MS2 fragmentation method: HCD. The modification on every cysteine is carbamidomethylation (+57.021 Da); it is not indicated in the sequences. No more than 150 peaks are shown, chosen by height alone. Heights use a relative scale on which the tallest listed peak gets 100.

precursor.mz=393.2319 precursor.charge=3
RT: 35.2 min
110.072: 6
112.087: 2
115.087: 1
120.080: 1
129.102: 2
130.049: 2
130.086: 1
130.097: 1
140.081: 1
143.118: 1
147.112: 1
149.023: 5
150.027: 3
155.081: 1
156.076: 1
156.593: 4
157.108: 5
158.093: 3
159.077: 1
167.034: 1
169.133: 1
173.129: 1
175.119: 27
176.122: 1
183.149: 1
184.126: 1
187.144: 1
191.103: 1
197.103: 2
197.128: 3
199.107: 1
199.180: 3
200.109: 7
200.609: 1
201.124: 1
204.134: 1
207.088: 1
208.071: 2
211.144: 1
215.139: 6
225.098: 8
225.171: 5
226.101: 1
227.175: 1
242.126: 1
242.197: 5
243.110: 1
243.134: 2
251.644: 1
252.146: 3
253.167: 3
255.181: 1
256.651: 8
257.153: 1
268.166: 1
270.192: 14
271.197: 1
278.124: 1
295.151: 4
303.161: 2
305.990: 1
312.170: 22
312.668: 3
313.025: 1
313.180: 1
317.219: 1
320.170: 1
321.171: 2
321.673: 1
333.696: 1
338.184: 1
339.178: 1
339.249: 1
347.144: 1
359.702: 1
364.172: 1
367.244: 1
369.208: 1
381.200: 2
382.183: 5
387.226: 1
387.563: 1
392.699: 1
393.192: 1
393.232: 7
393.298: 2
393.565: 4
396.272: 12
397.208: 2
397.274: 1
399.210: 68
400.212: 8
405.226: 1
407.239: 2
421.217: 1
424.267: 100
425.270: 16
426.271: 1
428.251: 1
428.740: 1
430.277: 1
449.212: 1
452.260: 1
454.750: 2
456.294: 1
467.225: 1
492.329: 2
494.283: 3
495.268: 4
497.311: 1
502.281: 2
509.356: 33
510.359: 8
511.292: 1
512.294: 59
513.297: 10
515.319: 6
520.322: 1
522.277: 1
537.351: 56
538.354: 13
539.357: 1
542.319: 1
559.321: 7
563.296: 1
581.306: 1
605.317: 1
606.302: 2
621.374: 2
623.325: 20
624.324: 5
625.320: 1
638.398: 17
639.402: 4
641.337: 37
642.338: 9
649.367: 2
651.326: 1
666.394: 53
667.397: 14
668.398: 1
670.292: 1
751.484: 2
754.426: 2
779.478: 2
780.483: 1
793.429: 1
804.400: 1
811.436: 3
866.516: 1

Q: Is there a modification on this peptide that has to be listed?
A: The answer is no.

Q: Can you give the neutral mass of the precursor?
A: Evaluating 3 × (m/z − 1.00728) gives 1176.674 Da.

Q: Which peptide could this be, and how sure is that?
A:
* RLPGLELSHR (confidence 99%)

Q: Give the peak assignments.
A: y1 175.119, y2++ 156.593, y3 399.210, y3++ 200.109, y4 512.294, y4++ 256.651, y5 641.337, y5++ 321.171, y6 754.426, y7 811.436, y8++ 454.750, y9++ 511.292, b2 270.192, b3 367.244, b3++ 184.126, b4 424.267, b5 537.351, b6 666.394, b7 779.478, b8 866.516, y1-H2O 157.108, y1-NH3 158.093, y2-NH3 295.151, y3-H2O 381.200, y3-NH3 382.183, y3-H2O++ 191.103, y4-H2O 494.283, y4-NH3 495.268, y5-H2O 623.325, y5-H2O++ 312.170, y7-H2O 793.429, b2-NH3 253.167, b4-NH3 407.239, b5-NH3 520.322, b6-NH3 649.367, a2 242.197, a3 339.249, a4 396.272, a5 509.356, a6 638.398, a7 751.484, prec-H2O+++ 387.226, prec+++ 393.232, internal-PG 155.081, internal-LS-CO 173.129, internal-LP-CO 183.149, internal-SH-CO 197.103, internal-LS 201.124, internal-SH-H2O 207.088, internal-LP 211.144, internal-LE-CO 215.139, internal-SH 225.098, internal-LE 243.134, internal-LPG 268.166, internal-LSH-H2O 320.170, internal-LSH 338.184, internal-PGLE 397.208, internal-ELSH 467.225, immonium H 110.072, immonium R-NH3 112.087, y1 M+1 176.122, y3++ M+1 200.609, internal-SH M+1 226.101, y4++ M+1 257.153, b2 M+1 271.197, y5-H2O++ M+1 312.668, y5++ M+1 321.673, prec-H2O+++ M+1 387.563, prec+++ M+1 393.565, a4 M+1 397.274, y3 M+1 400.212, b4 M+1 425.270, b4 M+2 426.271, a5 M+1 510.359, y4 M+1 513.297, b5 M+1 538.354, b5 M+2 539.357, y5-H2O M+1 624.324, a6 M+1 639.402, y5 M+1 642.338, b6 M+1 667.397, b6 M+2 668.398, b7 M+1 780.483

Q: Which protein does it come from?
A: Mucosal addressin cell adhesion molecule 1 (MADCAM1, Q13477), residues 209 to 218.

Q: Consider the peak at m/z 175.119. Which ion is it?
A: m/z 175.119: y1, the last residue (R), charge 1+.